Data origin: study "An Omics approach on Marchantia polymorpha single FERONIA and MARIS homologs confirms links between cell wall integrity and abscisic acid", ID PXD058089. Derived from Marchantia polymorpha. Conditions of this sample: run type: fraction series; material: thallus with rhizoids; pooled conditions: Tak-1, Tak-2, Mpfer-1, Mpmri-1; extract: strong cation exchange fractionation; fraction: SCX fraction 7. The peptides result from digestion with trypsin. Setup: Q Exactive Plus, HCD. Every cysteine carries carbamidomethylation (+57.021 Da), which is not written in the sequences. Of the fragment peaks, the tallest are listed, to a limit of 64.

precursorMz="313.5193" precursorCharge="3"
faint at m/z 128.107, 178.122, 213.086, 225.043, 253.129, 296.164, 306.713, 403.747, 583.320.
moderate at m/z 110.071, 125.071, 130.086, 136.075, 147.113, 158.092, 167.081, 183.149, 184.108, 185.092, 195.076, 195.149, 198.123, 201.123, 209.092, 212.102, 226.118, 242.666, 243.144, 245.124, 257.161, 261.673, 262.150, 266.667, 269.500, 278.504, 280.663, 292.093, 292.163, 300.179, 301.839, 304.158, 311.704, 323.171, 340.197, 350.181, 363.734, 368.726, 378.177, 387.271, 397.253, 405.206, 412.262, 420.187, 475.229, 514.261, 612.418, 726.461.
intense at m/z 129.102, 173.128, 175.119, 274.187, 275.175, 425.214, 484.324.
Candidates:
#1 DPNKPIVR (firm, 99%)
Modifications: none; Formula: C41H71N13O12; Calculated monoisotopic mass: 937.5345 Da; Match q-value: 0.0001; From protein: Eukaryotic translation initiation factor 3 subunit D (AXG93_4794s1230, A0A176VGQ9); Organism: Marchantia polymorpha; Observed mass: 937.536 Da
Ions assigned: y1-NH3 = 158.092; y1 = 175.119; a2 = 185.092; b2-H2O = 195.076; b2 = 213.086; y4^2 = 242.666; y2-NH3 = 257.161; y2 = 274.187; y7^3 = 275.175; y5^2 = 306.713; int(PNK) = 340.197; y6^2 = 363.734; y3 = 387.271; y7-NH3^2 = 403.747; y7^2 = 412.262; y4 = 484.324; y5 = 612.418; y6 = 726.461